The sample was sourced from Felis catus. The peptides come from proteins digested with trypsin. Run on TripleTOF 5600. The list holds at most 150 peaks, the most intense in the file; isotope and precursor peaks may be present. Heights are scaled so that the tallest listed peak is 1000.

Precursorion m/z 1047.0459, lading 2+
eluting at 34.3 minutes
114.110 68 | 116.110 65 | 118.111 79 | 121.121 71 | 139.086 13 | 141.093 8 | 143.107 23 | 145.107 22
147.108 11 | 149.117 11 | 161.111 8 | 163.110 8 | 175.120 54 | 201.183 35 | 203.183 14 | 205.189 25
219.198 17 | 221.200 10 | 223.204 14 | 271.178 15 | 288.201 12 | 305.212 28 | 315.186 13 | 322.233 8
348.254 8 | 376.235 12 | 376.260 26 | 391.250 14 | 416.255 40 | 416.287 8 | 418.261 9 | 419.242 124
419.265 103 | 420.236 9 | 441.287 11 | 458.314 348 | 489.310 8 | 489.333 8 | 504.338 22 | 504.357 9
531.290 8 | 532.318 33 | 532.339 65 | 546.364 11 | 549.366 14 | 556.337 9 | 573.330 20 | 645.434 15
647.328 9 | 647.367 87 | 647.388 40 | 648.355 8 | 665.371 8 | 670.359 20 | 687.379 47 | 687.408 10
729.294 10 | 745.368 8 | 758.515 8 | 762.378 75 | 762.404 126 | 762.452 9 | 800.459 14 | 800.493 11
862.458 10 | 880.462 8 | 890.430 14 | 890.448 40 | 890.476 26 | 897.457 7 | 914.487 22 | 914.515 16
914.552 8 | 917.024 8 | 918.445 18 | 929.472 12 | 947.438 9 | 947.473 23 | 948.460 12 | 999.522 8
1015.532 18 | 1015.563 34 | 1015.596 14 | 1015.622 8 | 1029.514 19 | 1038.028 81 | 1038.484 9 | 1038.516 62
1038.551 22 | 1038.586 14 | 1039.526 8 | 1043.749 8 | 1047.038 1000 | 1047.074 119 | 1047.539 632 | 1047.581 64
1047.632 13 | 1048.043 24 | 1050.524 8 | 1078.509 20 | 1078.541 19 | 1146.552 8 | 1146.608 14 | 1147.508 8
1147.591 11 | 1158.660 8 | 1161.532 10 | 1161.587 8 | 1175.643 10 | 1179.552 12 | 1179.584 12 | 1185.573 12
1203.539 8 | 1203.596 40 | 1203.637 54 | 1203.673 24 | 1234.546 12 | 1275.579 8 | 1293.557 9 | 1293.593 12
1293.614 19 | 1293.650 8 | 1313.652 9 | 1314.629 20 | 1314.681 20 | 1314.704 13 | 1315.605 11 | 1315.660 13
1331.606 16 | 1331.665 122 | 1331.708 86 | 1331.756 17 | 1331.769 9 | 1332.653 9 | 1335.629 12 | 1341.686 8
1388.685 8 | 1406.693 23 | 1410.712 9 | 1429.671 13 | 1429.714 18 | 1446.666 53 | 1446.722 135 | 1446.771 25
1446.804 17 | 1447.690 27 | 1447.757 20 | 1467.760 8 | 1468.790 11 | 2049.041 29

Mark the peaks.
114.110 reporter, 116.110 reporter, 118.111 reporter, 121.121 reporter, 175.120 y1, 271.178 y2-NH3, 288.201 y2, 305.212 intact tag, 441.287 y4-NH3, 458.314 y4, 504.338 a2, 532.339 b2, 573.330 y5, 647.367 b3, 670.359 y6-NH3, 687.379 y6, 745.368 b4-NH3, 762.404 b4, 800.459 y7, 862.458 a5, 890.448 b5, 914.515 y8, 929.472 b6-H2O, 947.473 b6, 1015.563 y9, 1038.028 precursor-H2O(2+), 1038.516 precursor-NH3(2+), 1047.038 precursor(2+), 1047.539 precursor(2+) 13C, 1048.043 precursor(2+) 13C2, 1050.524 a7, 1078.509 b7, 1146.608 y10, 1161.532 b8-H2O, 1179.552 b8, 1203.596 y11, 1275.579 b9-H2O, 1293.614 b9, 1313.652 y12-H2O, 1314.629 y12-NH3, 1331.665 y12, 1388.685 b10-H2O, 1406.693 b10, 1429.671 y13-NH3, 1446.722 y13

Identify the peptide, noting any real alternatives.
[iTRAQ8plex]-NIDDQGMTNINDGLLR
Reliability: near certain